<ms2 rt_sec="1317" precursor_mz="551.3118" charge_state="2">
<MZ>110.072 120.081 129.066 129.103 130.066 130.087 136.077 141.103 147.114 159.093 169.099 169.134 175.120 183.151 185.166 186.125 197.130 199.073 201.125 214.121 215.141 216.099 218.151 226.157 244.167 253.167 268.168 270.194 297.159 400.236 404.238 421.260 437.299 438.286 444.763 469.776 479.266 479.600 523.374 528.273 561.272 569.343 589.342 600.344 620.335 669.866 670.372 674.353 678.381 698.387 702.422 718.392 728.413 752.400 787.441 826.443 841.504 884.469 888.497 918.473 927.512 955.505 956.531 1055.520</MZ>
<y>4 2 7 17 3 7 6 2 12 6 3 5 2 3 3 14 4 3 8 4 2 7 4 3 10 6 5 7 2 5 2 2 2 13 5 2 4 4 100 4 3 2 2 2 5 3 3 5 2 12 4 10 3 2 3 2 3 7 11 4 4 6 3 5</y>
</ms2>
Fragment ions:
129.103: y1-H2O+
130.087: y1-NH3+
147.114: y1+
186.125: a2+
214.121: b2+
226.157: y2-H2O+
244.167: y2+
297.159: b3-H2O+
561.272: y5+
674.353: y6+
787.441: y7+
888.497: y8+
955.505: b9+
Ranked matches:
1. NVTIIAMDPK (prob. 0.85)
2. ADRLLEWAK (prob. 0.10)
Mods: none | Theoretical neutral mass: 1100.5900 Da | Precursor mass error: +17.3 ppm | Backbone bonds with an ion: 6 of 9 | Measured neutral mass: 1100.609 Da | Residues whose order the peaks leave open: N1-V2, A6-D8

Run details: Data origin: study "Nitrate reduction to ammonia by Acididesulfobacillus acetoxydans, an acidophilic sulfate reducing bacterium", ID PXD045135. Biological source: Acididesulfobacillus acetoxydans. Sample conditions: strain: DSM 29876; material: cells; medium: anoxic basal medium with glycerol and yeast extract; time: mid-exponential phase; treatment: nitrate as electron acceptor (20 mM nitrate). Enzyme: trypsin. MS/MS on Orbitrap Exploris 480, fragmentation by HCD.